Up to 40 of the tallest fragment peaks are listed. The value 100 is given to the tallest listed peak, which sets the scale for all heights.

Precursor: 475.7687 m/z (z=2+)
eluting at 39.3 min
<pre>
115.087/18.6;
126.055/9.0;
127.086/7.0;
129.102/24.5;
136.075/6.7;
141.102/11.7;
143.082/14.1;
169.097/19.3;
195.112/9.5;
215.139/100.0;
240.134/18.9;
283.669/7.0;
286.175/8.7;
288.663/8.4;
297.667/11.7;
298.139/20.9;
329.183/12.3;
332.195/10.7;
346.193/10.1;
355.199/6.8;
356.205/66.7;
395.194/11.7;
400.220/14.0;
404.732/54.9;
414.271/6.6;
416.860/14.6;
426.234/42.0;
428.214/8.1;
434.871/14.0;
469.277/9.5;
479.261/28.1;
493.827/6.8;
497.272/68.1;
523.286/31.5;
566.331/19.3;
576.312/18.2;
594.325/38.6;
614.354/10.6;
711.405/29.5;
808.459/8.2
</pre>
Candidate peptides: {"AAPPAEKAPV": "confident, 99%"}
Chemical formula: C43H71N11O13
Backbone bonds with an ion: 6 of 9
Precursor neutral mass: 949.523 Da
Order taken from the database: A5-E6, P9-V10
Peaks accounted for:
<pre>
115.087/18.6 (a2);
126.055/9.0 (?);
127.086/7.0 (?);
129.102/24.5 (?);
136.075/6.7 (?);
141.102/11.7 (int(AP-CO));
143.082/14.1 (b2);
169.097/19.3 (int(AP));
195.112/9.5 (int(PP));
215.139/100.0 (y2);
240.134/18.9 (b3);
283.669/7.0 (?);
286.175/8.7 (y3);
288.663/8.4 (?);
297.667/11.7 (?);
298.139/20.9 (int(PAE));
329.183/12.3 (int(AEK));
332.195/10.7 (?);
346.193/10.1 (?);
355.199/6.8 (?);
356.205/66.7 (y7++);
395.194/11.7 (int(PPAE));
400.220/14.0 (int(AEKA));
404.732/54.9 (y8++);
414.271/6.6 (y4);
416.860/14.6 (?);
426.234/42.0 (int(PAEK));
428.214/8.1 (?);
434.871/14.0 (?);
469.277/9.5 (?);
479.261/28.1 (?);
493.827/6.8 (?);
497.272/68.1 (int(PAEKA));
523.286/31.5 (int(PPAEK));
566.331/19.3 (?);
576.312/18.2 (?);
594.325/38.6 (int(PPAEKA));
614.354/10.6 (y6);
711.405/29.5 (y7);
808.459/8.2 (y8)
</pre>

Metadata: The origin of the sample is Homo sapiens. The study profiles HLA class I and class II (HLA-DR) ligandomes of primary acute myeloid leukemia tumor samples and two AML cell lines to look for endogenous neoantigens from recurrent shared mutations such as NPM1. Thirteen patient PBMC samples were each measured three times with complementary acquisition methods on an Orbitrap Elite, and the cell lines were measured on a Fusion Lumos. Sample conditions: material: peripheral blood mononuclear cells; clinical group: acute myeloid leukemia; extract: HLA-bound peptides (immunoprecipitation). No protease was used to prepare these peptides. Spectra were acquired by HCD fragmentation.